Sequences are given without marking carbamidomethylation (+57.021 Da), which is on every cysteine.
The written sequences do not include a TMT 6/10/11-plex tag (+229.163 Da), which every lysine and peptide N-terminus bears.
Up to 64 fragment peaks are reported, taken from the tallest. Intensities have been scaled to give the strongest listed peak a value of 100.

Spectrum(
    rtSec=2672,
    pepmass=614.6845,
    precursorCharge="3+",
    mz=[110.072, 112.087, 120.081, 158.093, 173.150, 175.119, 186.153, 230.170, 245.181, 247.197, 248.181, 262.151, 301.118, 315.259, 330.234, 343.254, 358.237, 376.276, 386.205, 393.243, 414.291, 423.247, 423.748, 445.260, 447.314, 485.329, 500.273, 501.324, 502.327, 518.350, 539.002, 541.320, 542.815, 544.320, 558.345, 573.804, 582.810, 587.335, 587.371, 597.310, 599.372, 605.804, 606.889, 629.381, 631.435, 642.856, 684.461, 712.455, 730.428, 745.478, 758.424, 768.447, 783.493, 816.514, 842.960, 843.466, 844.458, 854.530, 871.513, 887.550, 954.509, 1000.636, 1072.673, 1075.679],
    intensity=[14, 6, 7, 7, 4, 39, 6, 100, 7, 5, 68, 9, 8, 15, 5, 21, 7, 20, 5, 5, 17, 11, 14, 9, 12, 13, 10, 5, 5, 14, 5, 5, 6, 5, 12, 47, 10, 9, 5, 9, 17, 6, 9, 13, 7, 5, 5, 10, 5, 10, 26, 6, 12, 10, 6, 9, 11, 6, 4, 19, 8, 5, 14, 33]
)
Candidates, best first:
  QSIAELGENIQVRR [0.99]
Mods: only the fixed ones
Share of listed intensity explained: 31%
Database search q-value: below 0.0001
From protein: Elongation factor Ts (tsf, Q31K58)
Residues the ladder does not order: Q1-S2, G7-E8, N9-R13
What each peak is:
m/z 175.12: y1 +R
m/z 393.24: y6^2
m/z 542.82: y9^2 +LGE
m/z 642.86: y11^2 +AE
m/z 445.26: b2 +QS
m/z 558.35: b3 +I
m/z 629.38: b4 +A
m/z 758.42: b5 +E
m/z 871.51: b6 +L
m/z 158.09: y1-17
m/z 768.45: y6-17
m/z 954.51: y8-17
m/z 541.32: b3-17
m/z 330.23: a1
m/z 730.43: a5
m/z 112.09: immonium R-17
m/z 230.17: cleaved tag

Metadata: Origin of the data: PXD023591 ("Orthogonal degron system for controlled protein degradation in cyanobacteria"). Organism: Synechococcus elongatus PCC 7942 = FACHB-805. Sample details: strain: PCC 7942; method: TMT labelling, nanoLC-MS/MS Q Exactive HF-X, HCD DDA; mixed conditions: uninduced, 2 h induced, 4 h induced degron system (3 replicates each). Cleaved with trypsin.